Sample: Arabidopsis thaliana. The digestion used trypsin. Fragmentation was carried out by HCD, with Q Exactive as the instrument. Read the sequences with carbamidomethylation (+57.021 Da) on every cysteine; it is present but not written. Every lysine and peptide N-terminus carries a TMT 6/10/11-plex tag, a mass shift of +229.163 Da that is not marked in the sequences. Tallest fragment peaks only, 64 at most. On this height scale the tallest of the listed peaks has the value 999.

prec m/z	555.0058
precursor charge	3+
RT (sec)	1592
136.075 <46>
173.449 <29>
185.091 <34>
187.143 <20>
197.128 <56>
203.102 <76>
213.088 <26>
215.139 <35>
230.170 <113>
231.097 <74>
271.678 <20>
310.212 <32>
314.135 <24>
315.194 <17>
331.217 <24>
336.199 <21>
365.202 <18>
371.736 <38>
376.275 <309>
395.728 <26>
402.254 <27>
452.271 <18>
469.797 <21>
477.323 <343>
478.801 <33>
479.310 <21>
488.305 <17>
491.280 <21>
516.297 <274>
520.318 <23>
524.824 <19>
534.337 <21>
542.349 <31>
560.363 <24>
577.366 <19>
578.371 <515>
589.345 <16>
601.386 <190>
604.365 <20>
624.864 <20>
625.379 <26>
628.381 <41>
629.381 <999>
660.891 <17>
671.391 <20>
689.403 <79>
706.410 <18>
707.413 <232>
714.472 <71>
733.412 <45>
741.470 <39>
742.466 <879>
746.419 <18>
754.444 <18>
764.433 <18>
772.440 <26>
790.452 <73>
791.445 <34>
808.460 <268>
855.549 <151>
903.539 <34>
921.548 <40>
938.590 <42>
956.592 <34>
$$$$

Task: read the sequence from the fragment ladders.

A precursor at m/z 555.0058 with charge 3+ means a neutral mass of 1661.996 Da.

y-ion ladder, read starting at the C-terminus, from H2O plus a proton (19.018):
y1 376.275: +357.257 = K(+229.16)
y2 477.323: +101.048 = T
y3 578.371: +101.048 = T
y4 707.413: +129.042 = E
y5 808.460: +101.047 = T
y6 921.548: +113.088 = L/I
Delta mass, final y ion to intact peptide (MH+): 741.45 = residues left unassigned

The b-ion series, read from the N-terminus, with a start of 1.007 (one proton):
b1 331.217: +330.210 = T with the terminal +229.16
b2 402.254: +71.037 = A
b 516.297: +114.043 = a mass that would fit N, or G + G
b 629.381: +113.084 = L/I
b 742.466: +113.085 = L/I
b 855.549: +113.083 = L/I
b 956.592: +101.043 = T

Combined: TA[114.043 Da]LLLTETTK. These steps give only the mass of each gap. I and L are not distinguished.

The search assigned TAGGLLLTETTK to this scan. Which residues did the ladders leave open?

114.043 Da is GG, whose residues add up to 114.043.
Whole peptide: calculated 1661.997 Da, measured 1661.996.

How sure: 0.99
Fragment annotation: 185.091 (internal TT-H2O), 187.143 (internal LT-CO), 197.128 (internal LT-H2O), 203.102 (internal TT), 213.088 (internal TE-H2O), 215.139 (internal LT), 230.170 (tag ion), 231.097 (internal TE), 331.217 (b1), 376.275 (y1), 395.728 (y5-H2O 2+), 402.254 (b2), 452.271 (y6-H2O 2+), 477.323 (y2), 488.305 (a4), 516.297 (b4), 560.363 (y3-H2O), 578.371 (y3), 601.386 (a5), 629.381 (b5), 689.403 (y4-H2O), 707.413 (y4), 714.472 (a6), 742.466 (b6), 790.452 (y5-H2O), 808.460 (y5), 855.549 (b7), 903.539 (y6-H2O), 921.548 (y6), 938.590 (b8-H2O), 956.592 (b8)